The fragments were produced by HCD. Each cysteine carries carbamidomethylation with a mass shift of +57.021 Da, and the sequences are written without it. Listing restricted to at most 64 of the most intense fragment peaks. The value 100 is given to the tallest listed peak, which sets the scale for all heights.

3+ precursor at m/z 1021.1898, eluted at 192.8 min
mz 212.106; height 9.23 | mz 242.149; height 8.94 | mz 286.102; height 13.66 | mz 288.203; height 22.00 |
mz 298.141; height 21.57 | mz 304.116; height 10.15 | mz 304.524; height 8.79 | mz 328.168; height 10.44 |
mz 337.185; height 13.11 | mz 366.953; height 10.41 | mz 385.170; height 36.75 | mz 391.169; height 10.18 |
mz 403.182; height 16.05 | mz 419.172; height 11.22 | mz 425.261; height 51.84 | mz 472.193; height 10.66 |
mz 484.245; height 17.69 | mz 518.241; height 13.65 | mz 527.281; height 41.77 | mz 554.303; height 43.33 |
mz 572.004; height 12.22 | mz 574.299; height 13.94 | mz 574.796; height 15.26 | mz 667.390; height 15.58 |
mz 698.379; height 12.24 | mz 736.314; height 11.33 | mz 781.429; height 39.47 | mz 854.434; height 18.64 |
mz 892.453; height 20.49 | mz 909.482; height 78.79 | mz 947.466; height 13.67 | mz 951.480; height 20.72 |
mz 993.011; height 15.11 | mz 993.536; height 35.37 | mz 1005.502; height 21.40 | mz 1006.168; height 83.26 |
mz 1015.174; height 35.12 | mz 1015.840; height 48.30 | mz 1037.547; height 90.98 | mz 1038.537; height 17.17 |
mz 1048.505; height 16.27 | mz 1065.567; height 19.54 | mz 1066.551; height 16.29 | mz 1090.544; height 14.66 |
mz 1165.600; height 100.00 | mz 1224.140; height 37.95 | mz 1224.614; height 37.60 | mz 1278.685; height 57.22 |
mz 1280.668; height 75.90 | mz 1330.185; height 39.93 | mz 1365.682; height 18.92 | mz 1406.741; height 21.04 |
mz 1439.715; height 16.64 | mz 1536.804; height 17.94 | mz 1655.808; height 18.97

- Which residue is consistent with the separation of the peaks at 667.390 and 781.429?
  The residue matching the gap of 114.039 is asparagine (N), residue mass 114.043.

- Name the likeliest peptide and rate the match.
  * VSESVNNSIFHQIAEQLQQQNLEHLR: 0.99

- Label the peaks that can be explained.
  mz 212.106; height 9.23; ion none | mz 242.149; height 8.94; ion int QI | mz 286.102; height 13.66; ion int SES-H2O | mz 288.203; height 22.00; ion y2 |
mz 298.141; height 21.57; ion b3-H2O | mz 304.116; height 10.15; ion int SES | mz 304.524; height 8.79; ion none | mz 328.168; height 10.44; ion none |
mz 337.185; height 13.11; ion none | mz 366.953; height 10.41; ion none | mz 385.170; height 36.75; ion b4-H2O | mz 391.169; height 10.18; ion none |
mz 403.182; height 16.05; ion b4 | mz 419.172; height 11.22; ion none | mz 425.261; height 51.84; ion y3 | mz 472.193; height 10.66; ion none |
mz 484.245; height 17.69; ion b5-H2O | mz 518.241; height 13.65; ion none | mz 527.281; height 41.77; ion none | mz 554.303; height 43.33; ion y4 |
mz 572.004; height 12.22; ion none | mz 574.299; height 13.94; ion y9-H2O^2+ | mz 574.796; height 15.26; ion y9-NH3^2+ | mz 667.390; height 15.58; ion y5 |
mz 698.379; height 12.24; ion none | mz 736.314; height 11.33; ion none | mz 781.429; height 39.47; ion y6 | mz 854.434; height 18.64; ion none |
mz 892.453; height 20.49; ion y7-NH3 | mz 909.482; height 78.79; ion y7 | mz 947.466; height 13.67; ion none | mz 951.480; height 20.72; ion none |
mz 993.011; height 15.11; ion y16^2+ | mz 993.536; height 35.37; ion none | mz 1005.502; height 21.40; ion none | mz 1006.168; height 83.26; ion none |
mz 1015.174; height 35.12; ion parent-H2O^3+ | mz 1015.840; height 48.30; ion none | mz 1037.547; height 90.98; ion y8 | mz 1038.537; height 17.17; ion none |
mz 1048.505; height 16.27; ion none | mz 1065.567; height 19.54; ion none | mz 1066.551; height 16.29; ion y17^2+ | mz 1090.544; height 14.66; ion none |
mz 1165.600; height 100.00; ion y9 | mz 1224.140; height 37.95; ion none | mz 1224.614; height 37.60; ion none | mz 1278.685; height 57.22; ion y10 |
mz 1280.668; height 75.90; ion y21^2+ | mz 1330.185; height 39.93; ion y22^2+ | mz 1365.682; height 18.92; ion none | mz 1406.741; height 21.04; ion y11 |
mz 1439.715; height 16.64; ion none | mz 1536.804; height 17.94; ion none | mz 1655.808; height 18.97; ion b15

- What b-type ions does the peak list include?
  b4 and b15.